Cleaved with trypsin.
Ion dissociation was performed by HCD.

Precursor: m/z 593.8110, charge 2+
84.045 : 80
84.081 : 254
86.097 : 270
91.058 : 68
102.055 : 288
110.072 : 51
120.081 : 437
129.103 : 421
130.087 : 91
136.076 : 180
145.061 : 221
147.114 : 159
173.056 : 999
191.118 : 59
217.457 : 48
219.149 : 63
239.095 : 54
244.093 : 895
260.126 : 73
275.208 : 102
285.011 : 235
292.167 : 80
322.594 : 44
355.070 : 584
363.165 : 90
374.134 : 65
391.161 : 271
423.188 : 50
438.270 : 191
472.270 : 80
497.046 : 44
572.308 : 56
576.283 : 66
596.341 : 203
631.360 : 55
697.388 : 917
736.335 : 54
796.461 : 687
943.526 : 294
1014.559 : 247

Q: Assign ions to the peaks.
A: 147.114 y1 +K | 275.208 y2 +K | 438.270 y3 +Y | 596.341 y5 +SA | 697.388 y6 +T | 796.461 y7 +V | 943.526 y8 +F | 472.270 y8^2+ | 1014.559 y9 +A | 173.056 b1 +(+43.01)-E | 244.093 b2 +A | 391.161 b3 +F | 129.103 y1-18 | 130.087 y1-17 | 145.061 a1 | 363.165 a3 | 260.126 int TSA | 292.167 int YK | 423.188 int TSAY | 84.045 imm. E-18 | 84.081 imm. K-17 | 102.055 imm. E | 120.081 imm. F | 136.076 imm. Y

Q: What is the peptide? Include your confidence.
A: (+43.01)-EAFVTSAYKK
Assignment confidence: firm, 99%
Other candidates: none found

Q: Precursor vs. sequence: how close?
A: The m/z calculates to 593.8088, so the error is +3.8 ppm.

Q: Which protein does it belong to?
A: Nuclear speckle splicing regulatory protein 1 (NSRP1, Q9H0G5), residues 141 to 150.

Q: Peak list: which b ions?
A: b1, b2 and b3.